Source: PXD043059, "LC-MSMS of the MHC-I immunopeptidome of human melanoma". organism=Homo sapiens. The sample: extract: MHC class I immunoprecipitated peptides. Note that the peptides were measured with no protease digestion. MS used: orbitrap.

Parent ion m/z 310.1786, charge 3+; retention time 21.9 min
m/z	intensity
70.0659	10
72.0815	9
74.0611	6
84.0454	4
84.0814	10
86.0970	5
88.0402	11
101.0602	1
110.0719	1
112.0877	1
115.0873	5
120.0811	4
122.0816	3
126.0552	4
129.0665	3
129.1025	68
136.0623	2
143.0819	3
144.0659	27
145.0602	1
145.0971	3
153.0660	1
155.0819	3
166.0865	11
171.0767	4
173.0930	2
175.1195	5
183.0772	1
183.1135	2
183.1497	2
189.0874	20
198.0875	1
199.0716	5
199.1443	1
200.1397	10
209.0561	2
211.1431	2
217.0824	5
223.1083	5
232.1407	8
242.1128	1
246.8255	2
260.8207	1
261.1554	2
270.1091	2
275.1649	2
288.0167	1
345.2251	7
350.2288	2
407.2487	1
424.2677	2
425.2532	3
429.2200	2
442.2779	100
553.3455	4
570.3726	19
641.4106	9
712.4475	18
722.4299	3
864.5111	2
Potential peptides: {"DTAAKPLGR": "near certain"}
Mods: none; Monoisotopic mass: 927.5138 Da; Mass error: +0.2 ppm; Protein match: Glycosylated lysosomal membrane protein (GLMP, Q8WWB7); Location: 137-145; Taxon: Homo sapiens; Residues the ladder does not order: none
Labelled peaks: y4 = 442.2779, a2 = 189.0874, y5 = 570.3726, y7 = 712.4475, a1 = 88.0402, internal-AK = 200.1397, imm(K-NH3) = 84.0814, imm(P) = 70.0659, y6 = 641.4106, y2 = 232.1407, y3 = 345.2251, imm(T) = 74.0611, b2 = 217.0824, imm(L/I) = 86.0970, b2-H2O = 199.0716, internal-AA-CO = 115.0873, y1 = 175.1195, y5-NH3 = 553.3455, y4-NH3 = 425.2532, internal-TA-H2O = 155.0819, internal-AA = 143.0819, internal-TA-CO = 145.0971, y4-H2O = 424.2677, internal-PL-CO = 183.1497, internal-TA = 173.0930, b3-H2O = 270.1091, internal-PL = 211.1431, imm(R-NH3) = 112.0877, y8^2+ = 407.2487